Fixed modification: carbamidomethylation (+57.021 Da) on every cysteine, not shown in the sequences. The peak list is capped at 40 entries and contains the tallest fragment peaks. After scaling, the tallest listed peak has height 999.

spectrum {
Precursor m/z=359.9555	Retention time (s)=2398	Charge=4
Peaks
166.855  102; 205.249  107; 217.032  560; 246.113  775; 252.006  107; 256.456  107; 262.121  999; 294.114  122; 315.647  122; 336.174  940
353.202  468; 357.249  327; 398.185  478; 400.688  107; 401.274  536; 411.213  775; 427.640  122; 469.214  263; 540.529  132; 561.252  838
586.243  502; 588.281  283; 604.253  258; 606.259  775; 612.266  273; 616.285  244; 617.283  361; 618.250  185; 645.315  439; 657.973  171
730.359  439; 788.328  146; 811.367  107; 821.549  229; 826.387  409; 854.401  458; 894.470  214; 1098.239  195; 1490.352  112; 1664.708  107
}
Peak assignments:
357.249 y3+ +PLK
398.185 b3+ +PYH
469.214 b4+ +A
616.285 b5+ +F
854.401 b7+ +TH
Best candidate: PYHAFTHIIPLK (50%)

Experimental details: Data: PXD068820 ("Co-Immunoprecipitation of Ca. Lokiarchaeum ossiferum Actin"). This one is from Candidatus Lokiarchaeum ossiferum. Sample conditions: material: formaldehyde-crosslinked cell lysate; treatment: anti-Lokiactin antibody pull-down; extract: immunoprecipitation, on-bead digest. The enzyme used for digestion was trypsin. The data come from timsTOF HT.